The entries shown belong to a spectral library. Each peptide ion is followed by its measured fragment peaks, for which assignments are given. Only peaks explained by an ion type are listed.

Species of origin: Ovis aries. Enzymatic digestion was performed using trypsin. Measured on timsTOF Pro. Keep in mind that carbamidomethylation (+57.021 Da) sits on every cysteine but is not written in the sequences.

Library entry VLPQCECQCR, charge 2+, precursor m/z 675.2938
1. 335.153,1 [y2]
2. 386.151,3 [int PQC]
3. 446.189,1 [y3-NH3]
4. 456.657,2 [y6^2]
5. 463.213,2 [y3]
6. 511.679,2 [y7-H2O^2]
7. 515.190,2 [int PQCE]
8. 520.696,2 [y7^2]
9. 560.203,3 [y8-H2O^2]
10. 560.708,7 [y8-NH3^2]
11. 569.216,100 [y8^2]
12. 623.239,5 [y4]
13. 625.761,5 [y9^2]
14. 752.280,4 [y5]
15. 912.313,11 [y6]
16. 1022.370,2 [y7-H2O]
17. 1119.411,1 [y8-H2O]
18. 1137.433,8 [y8]
P(correct): 0.99